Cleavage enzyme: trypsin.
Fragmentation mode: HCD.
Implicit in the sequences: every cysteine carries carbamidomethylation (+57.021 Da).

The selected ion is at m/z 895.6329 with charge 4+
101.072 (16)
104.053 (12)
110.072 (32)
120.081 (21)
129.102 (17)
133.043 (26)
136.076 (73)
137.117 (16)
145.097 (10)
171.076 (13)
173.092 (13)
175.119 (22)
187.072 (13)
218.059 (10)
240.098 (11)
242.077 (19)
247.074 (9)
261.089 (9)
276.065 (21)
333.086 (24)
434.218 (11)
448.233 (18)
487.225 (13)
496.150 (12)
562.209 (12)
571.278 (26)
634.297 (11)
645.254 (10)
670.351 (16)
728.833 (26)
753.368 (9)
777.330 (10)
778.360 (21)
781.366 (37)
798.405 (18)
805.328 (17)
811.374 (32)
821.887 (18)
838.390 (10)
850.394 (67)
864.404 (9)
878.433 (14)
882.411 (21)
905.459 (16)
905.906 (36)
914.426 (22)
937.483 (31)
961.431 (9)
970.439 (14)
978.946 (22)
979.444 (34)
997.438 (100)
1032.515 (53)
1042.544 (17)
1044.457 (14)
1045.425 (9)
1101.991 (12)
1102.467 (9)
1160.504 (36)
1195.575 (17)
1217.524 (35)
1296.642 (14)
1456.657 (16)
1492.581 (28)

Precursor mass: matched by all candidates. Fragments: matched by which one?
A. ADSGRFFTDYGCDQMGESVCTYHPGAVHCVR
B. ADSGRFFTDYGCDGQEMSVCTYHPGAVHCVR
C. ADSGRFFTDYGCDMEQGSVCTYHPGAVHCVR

C; ADSGRFFTDYGCDMEQGSVCTYHPGAVHCVR. b and y ions that find a matching peak: 24 for A, 24 for B and 27 for C.

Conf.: 0.99
Fragment annotation: b9 997.44, Imm-Y 136.08, y15^2+ 850.39, y9 1032.52, b7 781.37, b10 1160.50, y16-17^2+ 905.91, b11 1217.52, y17^2+ iso1 979.44, Imm-H 110.07, b13 1492.58, Imm-C(cam) 133.04, y12^2+ 728.83, y4 571.28, internal GCD 333.09, y1 175.12, y17^2+ 978.95, y16^2+ 914.43, b8 882.41, y13^2+ 778.36, Imm-F 120.08, internal CD 276.07, y7 798.41, y14^2+ 821.89, y8^2+ 448.23, y10 1195.58, Imm-Q 101.07, y5 670.35, y12 1456.66, y17-17^2+ 970.44, y8-17 878.43, y18^2+ 1044.46, y11 1296.64, b5 487.23, b2 187.07, y19^2+ 1101.99, internal DYGC 496.15, Imm-M 104.05, internal CTYH 562.21, y3 434.22, b6 634.30, internal GC 218.06, a7 753.37, b8-18 864.40, internal DM 247.07, internal ME 261.09